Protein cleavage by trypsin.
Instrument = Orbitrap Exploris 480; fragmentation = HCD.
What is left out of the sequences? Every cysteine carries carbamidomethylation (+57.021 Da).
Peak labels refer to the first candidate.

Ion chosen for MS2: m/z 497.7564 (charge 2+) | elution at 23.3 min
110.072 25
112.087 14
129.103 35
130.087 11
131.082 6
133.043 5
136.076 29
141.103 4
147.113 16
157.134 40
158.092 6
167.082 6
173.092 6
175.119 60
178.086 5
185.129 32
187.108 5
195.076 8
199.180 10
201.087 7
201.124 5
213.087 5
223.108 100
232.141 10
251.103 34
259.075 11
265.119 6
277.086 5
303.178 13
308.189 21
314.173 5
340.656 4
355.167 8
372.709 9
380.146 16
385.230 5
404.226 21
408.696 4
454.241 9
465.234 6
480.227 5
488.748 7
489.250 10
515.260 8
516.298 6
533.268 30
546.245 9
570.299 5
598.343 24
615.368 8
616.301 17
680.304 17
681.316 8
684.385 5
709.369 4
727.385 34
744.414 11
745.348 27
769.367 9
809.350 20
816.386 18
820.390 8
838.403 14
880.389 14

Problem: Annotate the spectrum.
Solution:
| m/z | ion |
|---|---|
| 175.119 | y1 +R |
| 516.298 | y4 +NAR |
| 615.368 | y5 +V |
| 308.189 | y5++ |
| 744.414 | y6 +E |
| 372.709 | y6++ |
| 454.241 | y7++ +Y |
| 251.103 | b2 +SY |
| 380.146 | b3 +E |
| 820.390 | b7 |
| 158.092 | y1-NH3 |
| 385.230 | y3-NH3 |
| 598.343 | y5-NH3 |
| 727.385 | y6-NH3 |
| 223.108 | a2 |
| 488.748 | precursor-H2O++ |
| 112.087 | immonium R-NH3 |
| 136.076 | immonium Y |

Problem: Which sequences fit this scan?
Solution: SYEVNARR
Confidence: 0.99
Likely co-fragmented peptide: LAEM(+15.99)ETAGR, charge 2, m/z 497.24; its peaks: b2 185.129, y2 232.141, y3 303.178, b3 314.173, y4 404.226, y5 533.268, y6 680.304, y7 809.350, y8 880.389